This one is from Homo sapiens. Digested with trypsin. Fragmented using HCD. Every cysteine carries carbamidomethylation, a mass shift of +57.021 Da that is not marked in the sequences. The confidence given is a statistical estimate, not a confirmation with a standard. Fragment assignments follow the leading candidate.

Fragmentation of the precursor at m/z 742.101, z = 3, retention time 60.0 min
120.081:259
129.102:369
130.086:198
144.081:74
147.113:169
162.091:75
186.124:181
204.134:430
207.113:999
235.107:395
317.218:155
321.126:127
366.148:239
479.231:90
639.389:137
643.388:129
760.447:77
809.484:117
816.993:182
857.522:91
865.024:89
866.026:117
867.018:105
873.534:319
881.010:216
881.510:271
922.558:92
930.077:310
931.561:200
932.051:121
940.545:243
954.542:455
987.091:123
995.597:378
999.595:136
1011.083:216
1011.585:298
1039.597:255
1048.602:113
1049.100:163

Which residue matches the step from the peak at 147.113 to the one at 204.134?
Gap: 57.021 | Match: glycine (G) | Residue mass: 57.021

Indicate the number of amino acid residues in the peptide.
Residue count: 19.

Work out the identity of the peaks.
147.113 -> y1 +K, 204.134 -> y2 +G, 317.218 -> y3 +L, 639.389 -> y11++, 760.447 -> y13++ +LE, 816.993 -> y14++ +I, 873.534 -> y15++ +L, 930.077 -> y16++ +L, 995.597 -> y17++ +M, 235.107 -> b2 +SF, 366.148 -> b3 +M, 479.231 -> b4 +L, 881.010 -> b15++, 954.542 -> b16++ +F, 1011.083 -> b17++ +L, 1039.597 -> b18++ +G, 129.102 -> y1-H2O, 130.086 -> y1-NH3, 186.124 -> y2-H2O, 865.024 -> y15-NH3++, 987.091 -> y17-NH3++, 207.113 -> a2, 120.081 -> imm F, 881.510 -> b15++ iso1, 1011.585 -> b17++ iso1

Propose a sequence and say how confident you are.
SFMLLILERSTRSILFLGK, very strong

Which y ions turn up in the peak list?
y1, y2, y3, y11, y13, y14, y15, y16 and y17.

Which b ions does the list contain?
b2, b3, b4, b15, b16, b17 and b18.